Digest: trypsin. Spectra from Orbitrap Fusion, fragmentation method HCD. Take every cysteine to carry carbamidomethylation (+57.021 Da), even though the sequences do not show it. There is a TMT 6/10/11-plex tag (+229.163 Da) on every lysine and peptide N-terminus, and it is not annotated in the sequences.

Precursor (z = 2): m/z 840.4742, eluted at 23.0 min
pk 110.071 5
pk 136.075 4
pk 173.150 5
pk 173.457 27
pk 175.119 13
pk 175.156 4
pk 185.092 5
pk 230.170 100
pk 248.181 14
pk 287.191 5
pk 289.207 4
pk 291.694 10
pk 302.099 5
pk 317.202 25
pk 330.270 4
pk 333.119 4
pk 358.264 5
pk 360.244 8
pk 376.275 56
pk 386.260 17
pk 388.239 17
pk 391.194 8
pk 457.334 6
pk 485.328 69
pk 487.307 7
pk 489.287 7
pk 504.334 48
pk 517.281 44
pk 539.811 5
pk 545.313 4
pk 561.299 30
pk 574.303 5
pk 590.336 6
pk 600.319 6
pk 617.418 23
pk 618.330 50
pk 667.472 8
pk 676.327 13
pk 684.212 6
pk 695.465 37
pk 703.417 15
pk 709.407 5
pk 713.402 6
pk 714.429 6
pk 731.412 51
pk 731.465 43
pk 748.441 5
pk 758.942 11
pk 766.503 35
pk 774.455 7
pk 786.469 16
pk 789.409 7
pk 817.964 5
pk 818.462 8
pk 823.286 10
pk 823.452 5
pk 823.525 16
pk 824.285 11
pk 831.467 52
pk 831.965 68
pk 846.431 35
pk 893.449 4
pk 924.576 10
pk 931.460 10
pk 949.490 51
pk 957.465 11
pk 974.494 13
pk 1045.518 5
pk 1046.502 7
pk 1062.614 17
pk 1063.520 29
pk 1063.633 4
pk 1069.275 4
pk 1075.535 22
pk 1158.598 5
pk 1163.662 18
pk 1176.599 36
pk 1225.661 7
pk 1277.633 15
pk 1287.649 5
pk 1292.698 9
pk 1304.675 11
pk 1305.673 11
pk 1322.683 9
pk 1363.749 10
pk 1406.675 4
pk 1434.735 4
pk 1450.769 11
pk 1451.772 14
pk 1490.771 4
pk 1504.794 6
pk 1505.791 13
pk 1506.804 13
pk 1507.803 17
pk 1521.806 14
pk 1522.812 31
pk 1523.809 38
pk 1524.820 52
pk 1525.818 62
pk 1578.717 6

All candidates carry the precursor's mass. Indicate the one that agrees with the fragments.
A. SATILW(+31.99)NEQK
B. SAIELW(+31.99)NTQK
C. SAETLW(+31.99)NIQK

C, SAETLW(+31.99)NIQK.

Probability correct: 0.90
Annotated peaks:
* 230.17 = intact tag
* 831.97 = precursor-17^2+
* 376.28 = y(1)
* 831.47 = precursor-18^2+
* 949.49 = b(6)
* 731.41 = b(5)
* 618.33 = b(4)
* 504.33 = y(2)
* 517.28 = b(3)
* 731.47 = y(4)
* 1176.60 = b(8)
* 1063.52 = b(7)
* 317.20 = b(1)
* 617.42 = y(3)
* 1163.66 = y(7)
* 388.24 = b(2)
* 1062.61 = y(6)
* 703.42 = a(5)
* 1305.67 = b(9) isotope
* 1304.68 = b(9)
* 1363.75 = y(9)
* 1292.70 = y(8)
* 360.24 = a(2)
* 487.31 = y(2)-17
* 1046.50 = b(7)-17
* 489.29 = a(3)
* 713.40 = b(5)-18
* 600.32 = b(4)-18
* 590.34 = a(4)
* 714.43 = y(4)-17
* 1158.60 = b(8)-18
* 1287.65 = b(9)-17
* 358.26 = y(1)-18
* 1045.52 = b(7)-18
* 289.21 = a(1)
* 333.12 = internal W(+31.99)N